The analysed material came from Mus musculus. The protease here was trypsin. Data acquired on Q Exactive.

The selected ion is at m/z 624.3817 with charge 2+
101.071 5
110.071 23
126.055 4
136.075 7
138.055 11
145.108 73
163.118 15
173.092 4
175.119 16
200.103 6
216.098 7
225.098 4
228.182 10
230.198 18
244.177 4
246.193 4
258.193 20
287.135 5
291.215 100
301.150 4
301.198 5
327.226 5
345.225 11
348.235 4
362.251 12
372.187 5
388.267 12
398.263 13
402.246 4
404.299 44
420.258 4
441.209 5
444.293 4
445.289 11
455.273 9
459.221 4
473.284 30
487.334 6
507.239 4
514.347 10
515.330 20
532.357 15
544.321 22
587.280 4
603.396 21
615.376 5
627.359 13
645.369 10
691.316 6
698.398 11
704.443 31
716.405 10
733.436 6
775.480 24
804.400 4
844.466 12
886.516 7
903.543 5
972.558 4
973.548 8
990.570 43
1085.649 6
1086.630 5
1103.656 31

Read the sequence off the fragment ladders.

The precursor at m/z 624.3817 with charge 2+ has a neutral mass of 1246.749 Da.

The y ladder begins at 19.018 (water plus a proton) and is read from the C-terminus:
y1 291.215: +272.197 = K(+144.10)
y2 404.299: +113.084 = L/I
y3 532.357: +128.058 = Q
y4 603.396: +71.039 = A
y5 704.443: +101.047 = T
y6 775.480: +71.037 = A
y7 903.543: +128.063 = Q
y8 990.570: +87.027 = S
What remains between the final y ion and the whole peptide (MH+)? 257.19 = L/I with the terminal +144.10

We read the b series from the N-terminus, starting from a proton (1.007):
b1 258.193: +257.186 = L/I with the terminal +144.10
b2 345.225: +87.032 = S
b3 473.284: +128.059 = Q
b4 544.321: +71.037 = A
b5 645.369: +101.048 = T
b6 716.405: +71.036 = A
b7 844.466: +128.061 = Q
Whole peptide (MH+, less water) minus the last b ion: 385.28 = a gap (could be K(+144.10) + L/I, in either order)

Match: (+144.10)-ISQATAQIK(+144.10), calculated mass 1246.749 Da. Note that the steps do not separate L from I.

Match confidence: 99%
Interpreted peaks:
m/z 101.07: immonium Q
m/z 145.11: whole tag
m/z 173.09: AT internal
m/z 200.10: QA internal
m/z 216.10: SQ internal
m/z 230.20: a1
m/z 258.19: b1
m/z 287.14: SQA internal
m/z 291.22: y1
m/z 301.15: QAT internal
m/z 345.23: b2
m/z 372.19: QATA internal
m/z 404.30: y2
m/z 445.29: a3
m/z 455.27: b3-H2O
m/z 473.28: b3
m/z 514.35: y3-H2O
m/z 515.33: y3-NH3
m/z 532.36: y3
m/z 544.32: b4
m/z 603.40: y4
m/z 615.38: p-H2O²⁺
m/z 627.36: b5-H2O
m/z 645.37: b5
m/z 698.40: b6-H2O
m/z 704.44: y5
m/z 716.41: b6
m/z 775.48: y6
m/z 844.47: b7
m/z 886.52: y7-NH3
m/z 903.54: y7
m/z 972.56: y8-H2O
m/z 973.55: y8-NH3
m/z 990.57: y8